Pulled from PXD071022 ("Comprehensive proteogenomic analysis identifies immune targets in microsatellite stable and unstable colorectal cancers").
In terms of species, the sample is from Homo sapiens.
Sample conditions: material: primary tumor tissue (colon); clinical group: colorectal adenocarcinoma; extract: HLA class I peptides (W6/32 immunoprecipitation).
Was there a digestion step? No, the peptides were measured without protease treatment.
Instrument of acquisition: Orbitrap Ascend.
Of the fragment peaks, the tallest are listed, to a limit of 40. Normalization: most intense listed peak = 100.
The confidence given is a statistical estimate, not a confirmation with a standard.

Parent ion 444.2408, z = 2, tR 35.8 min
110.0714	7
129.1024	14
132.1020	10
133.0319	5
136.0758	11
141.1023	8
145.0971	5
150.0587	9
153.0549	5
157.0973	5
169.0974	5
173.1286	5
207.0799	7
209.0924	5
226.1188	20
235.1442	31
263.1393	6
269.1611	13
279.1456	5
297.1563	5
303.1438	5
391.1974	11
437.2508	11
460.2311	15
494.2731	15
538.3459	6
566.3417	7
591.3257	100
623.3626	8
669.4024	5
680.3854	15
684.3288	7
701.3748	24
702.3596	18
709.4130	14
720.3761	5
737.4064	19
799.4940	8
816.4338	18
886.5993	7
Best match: APQPGPAHL
Estimated probability: 99%
Modified residues: none | Chemical formula: C40H62N12O11 | Calculated mass: 886.4661 Da | Intensity explained: 50% | Source protein: Urokinase plasminogen activator surface receptor (PLAUR, Q03405) | Taxon: Homo sapiens | Precursor neutral mass: 886.467 Da
Ion assignments:
132.1020  y1
269.1611  y2
437.2508  y4
494.2731  y5
591.3257  y6
816.4338  y8
169.0974  b2
297.1563  b3
702.3596  y7-NH3
279.1456  b3-H2O
141.1023  a2
226.1188  internal-PQ
460.2311  internal-PGPAH
110.0714  immonium H